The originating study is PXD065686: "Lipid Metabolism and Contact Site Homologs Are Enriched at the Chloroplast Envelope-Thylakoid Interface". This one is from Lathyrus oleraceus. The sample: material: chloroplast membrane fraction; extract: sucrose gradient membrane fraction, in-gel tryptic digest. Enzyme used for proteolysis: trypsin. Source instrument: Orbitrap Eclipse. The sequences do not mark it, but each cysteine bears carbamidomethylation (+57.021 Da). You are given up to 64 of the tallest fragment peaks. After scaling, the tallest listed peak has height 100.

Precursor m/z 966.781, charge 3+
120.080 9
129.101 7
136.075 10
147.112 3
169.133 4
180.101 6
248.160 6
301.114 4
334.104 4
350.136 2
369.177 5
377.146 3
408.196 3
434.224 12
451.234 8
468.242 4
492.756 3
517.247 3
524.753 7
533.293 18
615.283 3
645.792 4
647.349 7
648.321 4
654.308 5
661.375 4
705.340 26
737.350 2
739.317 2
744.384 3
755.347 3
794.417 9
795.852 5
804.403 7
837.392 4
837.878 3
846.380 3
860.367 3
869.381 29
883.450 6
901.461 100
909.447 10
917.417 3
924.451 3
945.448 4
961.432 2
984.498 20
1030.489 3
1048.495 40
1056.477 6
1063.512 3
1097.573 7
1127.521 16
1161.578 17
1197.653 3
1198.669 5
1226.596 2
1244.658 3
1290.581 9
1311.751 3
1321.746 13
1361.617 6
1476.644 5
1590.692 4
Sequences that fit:
1) KYNQLFDM[+15.9949]AYADNFIM[+15.9949]PVGDVGETK: 99%
Modifications: oxidation on M8 and oxidation on M16 | Chemical formula: C129H192N30O42S2 | Share of listed intensity explained: 84% | From protein: ATP-dependent zinc metalloprotease FTSH 12 (KIW84_044279, A0A9D4XHG0) | Residues: 447-471 | Taxon: Pisum sativum | Order not fixed by the main ion series: K1-L5, G22-E23
What each peak is: 120.08 (imm(F)), 129.10 (y1-H2O), 136.08 (imm(Y)), 147.11 (y1), 180.10 (y3-H2O^2), 248.16 (y2), 301.11 (ADN internal), 334.10 (DM[+15.9949]A internal), 350.14 (YAD internal), 369.18 (PVGD internal), 377.15 (DNF internal), 408.20 (FIM[+15.9949] internal), 434.22 (y4), 451.23 (y9^2), 468.24 (PVGDV internal), 492.76 (y10-CH4SO^2), 524.75 (y10^2), 533.29 (y5), 645.79 (b10^2), 647.35 (b5), 648.32 (y6), 705.34 (y7), 794.42 (b6), 795.85 (b13^2), 804.40 (y8), 869.38 (b14^2), 883.45 (y9-H2O), 901.46 (y9), 909.45 (b7), 917.42 (b15-NH3^2), 945.45 (p-CH4SO^3), 984.50 (y10-CH4SO), 1030.49 (y10-H2O), 1048.50 (y10), 1056.48 (b8), 1063.51 (b9-CH4SO), 1127.52 (b9), 1161.58 (y11), 1290.58 (b10), 1361.62 (b11), 1476.64 (b12), 1590.69 (b13)